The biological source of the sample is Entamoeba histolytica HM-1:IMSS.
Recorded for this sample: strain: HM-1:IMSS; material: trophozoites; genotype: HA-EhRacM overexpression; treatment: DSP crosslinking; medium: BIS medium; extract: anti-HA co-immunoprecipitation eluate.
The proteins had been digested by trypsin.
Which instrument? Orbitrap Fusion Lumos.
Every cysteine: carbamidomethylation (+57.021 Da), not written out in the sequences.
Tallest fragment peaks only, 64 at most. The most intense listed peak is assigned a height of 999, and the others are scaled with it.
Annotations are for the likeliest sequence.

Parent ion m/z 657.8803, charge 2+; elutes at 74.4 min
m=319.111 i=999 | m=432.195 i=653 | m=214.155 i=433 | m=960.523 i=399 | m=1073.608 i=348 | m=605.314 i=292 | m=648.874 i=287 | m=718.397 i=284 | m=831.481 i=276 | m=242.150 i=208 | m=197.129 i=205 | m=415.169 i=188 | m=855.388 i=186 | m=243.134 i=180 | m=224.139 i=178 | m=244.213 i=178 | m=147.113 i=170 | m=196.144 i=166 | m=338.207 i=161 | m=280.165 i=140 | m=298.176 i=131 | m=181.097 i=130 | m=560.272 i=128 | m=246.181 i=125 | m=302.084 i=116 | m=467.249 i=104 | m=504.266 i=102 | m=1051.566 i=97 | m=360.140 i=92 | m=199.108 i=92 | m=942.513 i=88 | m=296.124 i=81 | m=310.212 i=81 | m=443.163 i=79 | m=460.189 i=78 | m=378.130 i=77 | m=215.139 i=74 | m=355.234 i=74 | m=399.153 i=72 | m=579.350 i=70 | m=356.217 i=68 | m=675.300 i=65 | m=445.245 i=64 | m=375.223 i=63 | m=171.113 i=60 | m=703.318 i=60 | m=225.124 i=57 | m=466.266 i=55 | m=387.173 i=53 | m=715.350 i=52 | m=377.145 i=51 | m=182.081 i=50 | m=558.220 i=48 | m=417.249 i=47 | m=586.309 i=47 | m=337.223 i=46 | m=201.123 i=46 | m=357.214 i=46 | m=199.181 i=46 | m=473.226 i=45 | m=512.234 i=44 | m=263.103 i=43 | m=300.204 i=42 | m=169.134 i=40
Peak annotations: 147.113 (y1) | 197.129 (internal IT-H2O) | 214.155 (a2) | 215.139 (internal IT) | 224.139 (b2-H2O) | 225.124 (b2-NH3) | 242.150 (b2) | 243.134 (internal IE) | 246.181 (y2) | 337.223 (b3-H2O) | 338.207 (b3-NH3) | 355.234 (b3) | 356.217 (internal LIE) | 357.214 (y3-H2O) | 360.140 (internal TEE) | 375.223 (y3) | 466.266 (b4-H2O) | 467.249 (b4-NH3) | 473.226 (internal ITEE) | 504.266 (y4) | 579.350 (b5-H2O) | 605.314 (y5) | 648.874 (p-H2O^2) | 718.397 (y6) | 831.481 (y7) | 942.513 (y8-H2O) | 960.523 (y8) | 1051.566 (b9-H2O) | 1073.608 (y9)
Peptide candidates:
#1 QLIELITEEVK 99%
Explained intensity: 51% | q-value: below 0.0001